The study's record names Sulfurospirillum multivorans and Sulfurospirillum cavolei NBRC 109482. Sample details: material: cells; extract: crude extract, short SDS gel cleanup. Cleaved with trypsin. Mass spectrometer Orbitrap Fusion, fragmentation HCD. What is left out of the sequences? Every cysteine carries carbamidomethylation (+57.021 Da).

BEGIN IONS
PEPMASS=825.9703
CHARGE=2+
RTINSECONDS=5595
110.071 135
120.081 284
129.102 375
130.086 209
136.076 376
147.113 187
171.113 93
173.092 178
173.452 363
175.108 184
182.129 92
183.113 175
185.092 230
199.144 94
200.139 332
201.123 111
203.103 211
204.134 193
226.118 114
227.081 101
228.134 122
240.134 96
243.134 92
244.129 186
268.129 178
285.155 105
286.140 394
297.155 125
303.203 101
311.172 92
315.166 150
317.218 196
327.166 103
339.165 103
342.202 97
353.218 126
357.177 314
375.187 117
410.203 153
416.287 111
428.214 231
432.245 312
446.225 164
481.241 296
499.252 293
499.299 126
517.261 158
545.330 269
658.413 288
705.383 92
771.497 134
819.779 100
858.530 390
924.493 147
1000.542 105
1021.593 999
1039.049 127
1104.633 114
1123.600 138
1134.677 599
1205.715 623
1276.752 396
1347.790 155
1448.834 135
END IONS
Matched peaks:
129.102 → y1-H2O
130.086 → y1-NH3
136.076 → imm Y
147.113 → y1
171.113 → int(LG)
173.092 → int(TA)
175.108 → a2
183.113 → int(SI-H2O)
185.092 → b2-H2O
201.123 → int(SI)
203.103 → b2
204.134 → y2
226.118 → int(TAA-H2O)
244.129 → int(TAA)
286.140 → b3-H2O
315.166 → int(TAAA)
317.218 → y3
342.202 → int(LLD)
357.177 → b4-H2O
375.187 → b4
428.214 → b5-H2O
432.245 → y4
446.225 → b5
499.252 → b6-H2O
517.261 → b6
545.330 → y5
658.413 → y6
771.497 → y7
858.530 → y8
1021.593 → y9
1134.677 → y10
1205.715 → y11
1276.752 → y12
1347.790 → y13
1448.834 → y14
Leading candidate: TTTAAAIYSILLDLGK [near certain, 99%]
Modifications: none
Molecular formula: C75H127N17O24
Calculated mass: 1649.9240 Da
Mass error: +1.2 ppm
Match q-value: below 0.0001
Measured neutral mass: 1649.926 Da
Order not fixed by the main ion series: none